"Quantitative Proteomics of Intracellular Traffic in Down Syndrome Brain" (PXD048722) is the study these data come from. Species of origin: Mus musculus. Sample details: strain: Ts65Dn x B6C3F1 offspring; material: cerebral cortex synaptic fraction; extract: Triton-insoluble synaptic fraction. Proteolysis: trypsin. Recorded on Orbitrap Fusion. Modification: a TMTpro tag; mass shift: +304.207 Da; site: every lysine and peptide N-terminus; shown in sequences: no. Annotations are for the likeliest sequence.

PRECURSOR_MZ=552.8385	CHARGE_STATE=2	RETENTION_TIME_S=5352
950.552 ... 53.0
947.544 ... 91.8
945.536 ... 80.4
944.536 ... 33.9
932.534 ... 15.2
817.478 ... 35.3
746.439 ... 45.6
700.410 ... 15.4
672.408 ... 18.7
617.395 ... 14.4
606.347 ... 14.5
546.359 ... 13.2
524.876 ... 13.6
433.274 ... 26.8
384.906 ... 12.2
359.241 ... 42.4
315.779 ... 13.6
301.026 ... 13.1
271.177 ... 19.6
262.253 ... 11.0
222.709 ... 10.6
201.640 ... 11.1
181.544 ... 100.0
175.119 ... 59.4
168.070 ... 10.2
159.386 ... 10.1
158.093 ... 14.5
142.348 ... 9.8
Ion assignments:
- y1 +R, 175.119
- y3 +AL, 359.241
- y6 +LAE, 672.408
- b1 +Q, 433.274
- b2 +L, 546.359
- b3 +A, 617.395
- b4 +E, 746.439
- b5 +A, 817.478
- y1-NH3, 158.093
- y2-NH3, 271.177
Peptide candidates:
#1 QLAEALR, fairly high
#2 QIAEALR, very low
The I/L forms fit the peaks equally well.
Molecular formula: C42[13C]7H86N12[15N]2O14
Monoisotopic mass: 1103.6623 Da
Explained intensity: 36%
Cleavages seen: 6 of 6
Residues the ladder does not order: none